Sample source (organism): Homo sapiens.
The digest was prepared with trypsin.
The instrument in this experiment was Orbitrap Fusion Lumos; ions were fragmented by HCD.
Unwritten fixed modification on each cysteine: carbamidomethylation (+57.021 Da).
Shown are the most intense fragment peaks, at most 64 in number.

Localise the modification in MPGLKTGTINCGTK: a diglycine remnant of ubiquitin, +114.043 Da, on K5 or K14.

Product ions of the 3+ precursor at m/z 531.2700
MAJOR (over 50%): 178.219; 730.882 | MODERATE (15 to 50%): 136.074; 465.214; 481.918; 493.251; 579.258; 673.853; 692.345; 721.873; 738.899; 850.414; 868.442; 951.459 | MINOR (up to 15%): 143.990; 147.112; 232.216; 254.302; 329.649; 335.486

Supporting ion data: y6 at 692.345, y8 at 850.414 and y9 at 951.459. Fit: K5, not K14. The site of modification is K5; the peptide is MPGLK[+114.0429]TGTINCGTK.

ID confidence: 99%
Explained peaks:
| m/z | ion |
|---|---|
| 147.112 | y1 |
| 465.214 | y4 |
| 579.258 | y5 |
| 692.345 | y6 |
| 850.414 | y8 |
| 951.459 | y9 |
| 730.882 | y13(2+) |
| 721.873 | y13-H2O(2+) |